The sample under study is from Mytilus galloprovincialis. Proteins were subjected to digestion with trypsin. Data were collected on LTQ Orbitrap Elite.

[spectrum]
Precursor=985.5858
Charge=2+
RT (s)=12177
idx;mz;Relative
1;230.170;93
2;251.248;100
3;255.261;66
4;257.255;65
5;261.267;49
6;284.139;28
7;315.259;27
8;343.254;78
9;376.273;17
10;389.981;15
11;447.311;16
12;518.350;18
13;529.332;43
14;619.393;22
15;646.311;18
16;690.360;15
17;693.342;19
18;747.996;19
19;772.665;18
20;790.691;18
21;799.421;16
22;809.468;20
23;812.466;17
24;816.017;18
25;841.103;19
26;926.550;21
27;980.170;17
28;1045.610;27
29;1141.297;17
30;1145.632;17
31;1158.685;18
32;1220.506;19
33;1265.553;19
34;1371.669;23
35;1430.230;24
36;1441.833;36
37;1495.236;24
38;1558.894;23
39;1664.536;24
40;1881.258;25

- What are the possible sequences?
  [TMT6plex]-LWPWLGQQLTAAK[TMT6plex]
ID confidence: 0.99

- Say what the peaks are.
  230.170: whole tag; 315.259: a1; 343.254: b1; 376.273: y1; 447.311: y2; 518.350: y3; 529.332: b2; 619.393: y4; 812.466: b4; 1045.610: y8; 1158.685: y9; 1441.833: y11